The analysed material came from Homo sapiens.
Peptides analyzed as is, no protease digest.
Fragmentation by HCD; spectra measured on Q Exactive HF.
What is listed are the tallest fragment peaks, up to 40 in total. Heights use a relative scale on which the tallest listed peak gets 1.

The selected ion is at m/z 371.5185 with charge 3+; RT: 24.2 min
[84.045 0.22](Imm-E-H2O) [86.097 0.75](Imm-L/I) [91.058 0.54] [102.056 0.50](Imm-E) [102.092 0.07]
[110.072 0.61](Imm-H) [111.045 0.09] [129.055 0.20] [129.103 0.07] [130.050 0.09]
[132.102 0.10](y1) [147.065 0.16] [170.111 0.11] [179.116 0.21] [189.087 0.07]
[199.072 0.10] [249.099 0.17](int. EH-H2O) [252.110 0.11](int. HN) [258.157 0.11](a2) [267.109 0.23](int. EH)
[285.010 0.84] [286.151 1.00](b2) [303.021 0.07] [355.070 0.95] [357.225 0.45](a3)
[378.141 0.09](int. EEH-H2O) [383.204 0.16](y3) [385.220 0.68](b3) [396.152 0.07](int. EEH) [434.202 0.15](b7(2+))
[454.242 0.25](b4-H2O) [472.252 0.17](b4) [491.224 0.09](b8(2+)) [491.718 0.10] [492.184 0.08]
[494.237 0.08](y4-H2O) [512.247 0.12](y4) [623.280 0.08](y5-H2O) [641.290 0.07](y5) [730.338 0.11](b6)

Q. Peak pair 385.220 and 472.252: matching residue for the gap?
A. A difference of 87.032 is observed; it matches serine (S), residue mass 87.032.

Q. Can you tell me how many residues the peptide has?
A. 9 residues.

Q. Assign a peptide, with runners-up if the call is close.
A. {"REVSEEHNL": "99%"}

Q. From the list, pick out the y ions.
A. y1, y3, y4 and y5.